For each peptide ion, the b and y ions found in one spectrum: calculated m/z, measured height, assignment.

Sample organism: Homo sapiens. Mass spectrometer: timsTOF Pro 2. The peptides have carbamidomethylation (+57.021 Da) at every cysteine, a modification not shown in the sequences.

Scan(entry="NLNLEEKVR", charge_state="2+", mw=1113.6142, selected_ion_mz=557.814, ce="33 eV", mz=[228.134,342.177,402.282,455.261,531.325,660.367,773.452,887.495,940.510,1000.579], int=[64,44,27,47,50,100,64,59,7,27], assignment=["b(2)","b(3)","y(3)","b(4)","y(4)","y(5)","y(6)","y(7)","b(8)","y(8)"])

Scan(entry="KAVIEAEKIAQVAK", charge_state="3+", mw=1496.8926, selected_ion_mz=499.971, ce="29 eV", mz=[299.208,317.218,479.290,516.314,629.398,685.406,741.414,757.493,869.509,957.573], int=[71,62,88,52,100,56,49,62,40,25], assignment=["b(3)","y(3)","y(9) 2+","y(5)","y(6)","y(13) 2+","b(7)","y(7)","b(8)","y(9)"])

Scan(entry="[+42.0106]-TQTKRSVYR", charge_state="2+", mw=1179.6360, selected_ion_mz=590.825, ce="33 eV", mz=[373.172,680.384,808.479,909.526,1006.532], int=[100,69,56,78,51], assignment=["b(3)","y(5)","y(6)","y(7)","b(8)"])

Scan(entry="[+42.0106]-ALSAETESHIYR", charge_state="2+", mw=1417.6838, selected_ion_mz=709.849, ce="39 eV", mz=[227.139,314.171,338.182,385.208,451.266,514.251,588.325,615.298,675.357,804.400,905.448,968.432,1034.490,1105.527,1192.559,1305.643], int=[36,39,36,79,100,56,31,39,22,33,35,32,40,32,72,29], assignment=["b(2)","b(3)","y(2)","b(4)","y(3)","b(5)","y(4)","b(6)","y(5)","y(6)","y(7)","b(9)","y(8)","y(9)","y(10)","y(11)"])

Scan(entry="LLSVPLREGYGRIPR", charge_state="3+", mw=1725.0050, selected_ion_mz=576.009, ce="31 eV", mz=[227.175,314.207,409.735,657.375,706.910,750.426,806.968,818.463,908.556,1313.744], int=[40,51,100,94,34,73,84,50,25,18], assignment=["b(2)","b(3)","y(7) 2+","y(11) 2+","y(12) 2+","y(13) 2+","y(14) 2+","y(7)","b(8)","y(11)"])

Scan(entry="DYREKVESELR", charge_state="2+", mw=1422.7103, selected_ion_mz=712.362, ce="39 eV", mz=[288.203,435.199,504.278,633.320,692.336,732.389,860.484,920.447,989.526,1007.479,1136.522], int=[74,57,55,21,40,36,16,52,44,100,60], assignment=["y(2)","b(3)","y(4)","y(5)","b(5)","y(6)","y(7)","b(7)","y(8)","b(8)","b(9)"])

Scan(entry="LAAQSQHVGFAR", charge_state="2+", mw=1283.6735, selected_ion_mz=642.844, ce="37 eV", mz=[450.246,549.314,686.373,814.432,835.442,901.464,1029.522], int=[100,45,21,41,54,23,52], assignment=["y(4)","y(5)","y(6)","y(7)","b(8)","y(8)","y(9)"])